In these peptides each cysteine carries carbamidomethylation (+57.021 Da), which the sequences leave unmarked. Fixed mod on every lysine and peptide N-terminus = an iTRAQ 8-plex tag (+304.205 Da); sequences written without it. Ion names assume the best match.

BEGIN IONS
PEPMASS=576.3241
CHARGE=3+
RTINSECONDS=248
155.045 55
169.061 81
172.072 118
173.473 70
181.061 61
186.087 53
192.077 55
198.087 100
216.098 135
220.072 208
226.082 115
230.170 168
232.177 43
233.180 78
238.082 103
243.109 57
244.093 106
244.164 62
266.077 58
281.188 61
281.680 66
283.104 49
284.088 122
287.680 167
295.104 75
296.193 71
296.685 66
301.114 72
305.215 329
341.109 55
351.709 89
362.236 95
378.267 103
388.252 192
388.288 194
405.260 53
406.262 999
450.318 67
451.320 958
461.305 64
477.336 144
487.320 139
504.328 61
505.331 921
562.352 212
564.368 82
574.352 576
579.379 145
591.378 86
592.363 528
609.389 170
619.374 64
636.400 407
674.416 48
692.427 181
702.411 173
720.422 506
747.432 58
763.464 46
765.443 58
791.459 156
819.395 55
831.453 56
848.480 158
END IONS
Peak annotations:
451.320: y1 +K
579.379: y2 +Q
636.400: y3 +G
765.443: y4 +E
406.262: b1 +T
505.331: b2 +V
592.363: b3 +S
720.422: b4 +Q
791.459: b5 +A
848.480: b6 +G
562.352: y2-NH3
281.680: y2-NH3++
619.374: y3-NH3
747.432: y4-H2O
487.320: b2-H2O
574.352: b3-H2O
702.411: b4-H2O
831.453: b6-NH3
378.267: a1
477.336: a2
564.368: a3
692.427: a4
763.464: a5
172.072: GN internal
186.087: GQ internal
198.087: SQ-H2O internal
216.098: SQ internal
226.082: NE-H2O internal
243.109: AGN internal
244.093: NE internal
283.104: GNE-H2O internal
301.114: GNE internal
305.215: tag ion
Interpretation: TVSQAGNEGQK
How sure: very high, 99%
PTMs: only the fixed ones | Formula: C58[13C]14H123N21[15N]2O25 | Share of listed intensity explained: 74% | From protein: Prefoldin subunit 5 (GIM5, Q04493) | Position in protein: 53-63 | Order not fixed by the main ion series: none

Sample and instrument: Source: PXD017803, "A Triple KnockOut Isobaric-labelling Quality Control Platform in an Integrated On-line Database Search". Organism(s): Saccharomyces cerevisiae. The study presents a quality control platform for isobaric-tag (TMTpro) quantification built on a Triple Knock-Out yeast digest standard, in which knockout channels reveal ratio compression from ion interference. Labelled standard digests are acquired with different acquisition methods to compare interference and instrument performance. The protease here was trypsin. Fragmentation by HCD.